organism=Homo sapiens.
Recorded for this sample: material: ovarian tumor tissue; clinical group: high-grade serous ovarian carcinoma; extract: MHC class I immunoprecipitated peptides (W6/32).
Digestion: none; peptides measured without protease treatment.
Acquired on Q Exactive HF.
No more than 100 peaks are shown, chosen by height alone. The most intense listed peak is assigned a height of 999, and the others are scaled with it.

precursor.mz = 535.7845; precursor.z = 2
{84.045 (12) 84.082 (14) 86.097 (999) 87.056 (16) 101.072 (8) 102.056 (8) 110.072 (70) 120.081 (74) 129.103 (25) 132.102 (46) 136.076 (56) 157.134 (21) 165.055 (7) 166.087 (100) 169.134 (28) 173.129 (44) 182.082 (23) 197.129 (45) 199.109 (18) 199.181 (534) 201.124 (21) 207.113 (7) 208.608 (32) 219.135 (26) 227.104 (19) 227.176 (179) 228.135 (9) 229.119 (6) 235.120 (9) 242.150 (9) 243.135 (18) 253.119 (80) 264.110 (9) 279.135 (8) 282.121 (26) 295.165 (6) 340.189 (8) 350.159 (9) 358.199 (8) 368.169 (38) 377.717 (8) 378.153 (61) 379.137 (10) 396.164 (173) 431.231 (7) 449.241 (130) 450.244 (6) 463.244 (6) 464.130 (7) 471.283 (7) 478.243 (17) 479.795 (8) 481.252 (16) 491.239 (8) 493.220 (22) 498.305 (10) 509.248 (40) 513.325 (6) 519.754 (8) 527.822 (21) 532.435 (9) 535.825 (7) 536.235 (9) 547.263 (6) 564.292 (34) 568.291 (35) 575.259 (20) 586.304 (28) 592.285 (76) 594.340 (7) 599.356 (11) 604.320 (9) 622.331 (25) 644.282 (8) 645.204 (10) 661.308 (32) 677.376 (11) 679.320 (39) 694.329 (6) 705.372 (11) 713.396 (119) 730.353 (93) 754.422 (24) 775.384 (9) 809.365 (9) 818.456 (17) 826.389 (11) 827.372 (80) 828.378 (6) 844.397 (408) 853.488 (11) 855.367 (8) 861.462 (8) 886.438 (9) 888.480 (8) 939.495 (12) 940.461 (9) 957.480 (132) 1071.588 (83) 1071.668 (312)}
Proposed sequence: ILNGSHPVSF
Assignment confidence: 0.99
Other possibilities: none in contention
Explained intensity: 67%
Cleavages seen: 7 of 9
Interpreted peaks:
immonium L/I	86.097
immonium N	87.056
immonium H	110.072
immonium F	120.081
y1	166.087
internal PV-CO	169.134
internal PV	197.129
a2	199.181
b2	227.176
internal LN	228.135
internal HP	235.120
y2	253.119
internal GSH-H2O	264.110
internal GSH	282.121
internal NGSH	396.164
y4-H2O	431.231
y4	449.241
y4 isotope	450.244
y5-H2O	568.291
y5	586.304
a6	594.340
b6-H2O	604.320
b6	622.331
y7	730.353
b8	818.456
y8-H2O	826.389
y8-NH3	827.372
y8-NH3 isotope	828.378
y8	844.397
y9-NH3	940.461
y9	957.480